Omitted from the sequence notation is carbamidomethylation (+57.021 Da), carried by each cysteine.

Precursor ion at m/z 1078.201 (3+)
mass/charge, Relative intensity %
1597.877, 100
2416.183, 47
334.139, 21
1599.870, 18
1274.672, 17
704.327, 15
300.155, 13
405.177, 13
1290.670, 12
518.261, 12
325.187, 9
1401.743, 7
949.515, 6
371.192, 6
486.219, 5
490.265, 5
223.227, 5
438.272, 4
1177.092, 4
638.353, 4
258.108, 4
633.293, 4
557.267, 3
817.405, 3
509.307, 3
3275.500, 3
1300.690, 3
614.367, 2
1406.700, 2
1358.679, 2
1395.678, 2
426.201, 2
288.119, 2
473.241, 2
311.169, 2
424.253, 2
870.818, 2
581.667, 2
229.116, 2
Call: FADALDAIPLNLAENAGM[Oxidation]DPIDTMTELRAK
Confidence in the match: strong, 85%
Could also be: none of these [very weak, 15%]
PTMs: oxidation on M18
Calculated mass: 3231.5792 Da
Explained intensity: 50%
Bonds covered: 8 of 29
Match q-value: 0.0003
Taxon: Nitrososphaera viennensis
Precursor neutral mass: 3231.581 Da
Annotated peaks: ADA internal = 258.108, DAL internal = 300.155, PLN internal = 325.187, b3 = 334.139, ADAL internal = 371.192, b4 = 405.177, IPLN internal = 438.272, a5 = 490.265, PLNLA internal = 509.307, b5 = 518.261, b6 = 633.293, PLNLAE internal = 638.353, b7 = 704.327, b8 = 817.405, y8 = 949.515, y11 = 1274.672, y22 = 2416.183

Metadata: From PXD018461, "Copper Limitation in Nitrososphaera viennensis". Organism(s): Nitrososphaera viennensis EN76. Recorded for this sample: strain: EN76; material: cells; treatment: copper limitation (TETA chelator); time: 13 days; extract: TRIzol protein extract. The protein sample was treated with trypsin for digestion. These spectra were measured on Q Exactive Plus. Peaks come from MaxQuant's processed lists, in which most multiply charged fragments are given as 1+.